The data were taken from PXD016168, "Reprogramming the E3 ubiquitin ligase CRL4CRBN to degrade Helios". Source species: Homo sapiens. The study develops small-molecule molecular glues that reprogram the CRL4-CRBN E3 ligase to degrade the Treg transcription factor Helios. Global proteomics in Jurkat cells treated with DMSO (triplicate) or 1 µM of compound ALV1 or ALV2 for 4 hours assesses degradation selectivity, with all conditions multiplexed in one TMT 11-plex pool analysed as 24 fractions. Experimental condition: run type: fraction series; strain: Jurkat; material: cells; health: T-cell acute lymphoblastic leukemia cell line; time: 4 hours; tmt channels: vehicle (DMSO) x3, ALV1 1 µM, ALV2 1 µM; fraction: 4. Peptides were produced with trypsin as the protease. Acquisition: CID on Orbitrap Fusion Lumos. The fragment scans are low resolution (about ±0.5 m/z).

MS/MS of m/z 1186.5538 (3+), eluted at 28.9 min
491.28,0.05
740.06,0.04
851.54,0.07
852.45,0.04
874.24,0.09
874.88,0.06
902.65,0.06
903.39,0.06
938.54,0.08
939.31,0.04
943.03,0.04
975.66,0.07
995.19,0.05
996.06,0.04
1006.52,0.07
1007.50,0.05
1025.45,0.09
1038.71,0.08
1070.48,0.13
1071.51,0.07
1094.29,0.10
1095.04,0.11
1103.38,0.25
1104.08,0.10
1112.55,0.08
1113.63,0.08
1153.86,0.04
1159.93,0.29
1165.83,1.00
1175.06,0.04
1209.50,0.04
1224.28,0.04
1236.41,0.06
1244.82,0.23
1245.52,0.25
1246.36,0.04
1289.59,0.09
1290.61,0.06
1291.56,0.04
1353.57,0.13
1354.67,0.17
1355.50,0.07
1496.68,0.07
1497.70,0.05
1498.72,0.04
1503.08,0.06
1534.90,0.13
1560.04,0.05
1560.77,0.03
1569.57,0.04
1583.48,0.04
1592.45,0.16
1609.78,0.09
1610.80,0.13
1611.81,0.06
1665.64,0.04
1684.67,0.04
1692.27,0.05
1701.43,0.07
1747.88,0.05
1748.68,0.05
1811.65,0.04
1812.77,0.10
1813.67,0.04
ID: [TMT6plex]-SSSSTTASSSPSTVIHGANSEPADSTEM[Oxidation]DDK[TMT6plex], 0.90
Precursor mass error: +0.9 ppm
Explained intensity: 49%
Bonds covered: 13 of 30
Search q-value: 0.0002
From protein: MAP kinase-activating death domain protein (MADD, Q8WXG6)
Organism: Homo sapiens
Explained peaks: b7 (851.54), b7 iso1 (852.45), b16^2 or y23^3 (874.24), b17^2 (902.65), b8 (938.54), b19^2 (995.19), b9 (1025.45), b20^2 (1038.71), y7 (1070.48), y7 iso1 (1071.51), b21-18^2 (1094.29), b21^2 (1103.38), b10 (1112.55), y20-18^2 (1165.83), y20^2 (1175.06), b11 (1209.50), b24^2 (1244.82), y10 (1353.57), b14 (1496.68), b14 iso1 (1497.70), y12 (1569.57), b15 (1609.78), y13-18 (1665.64), y15 (1811.65)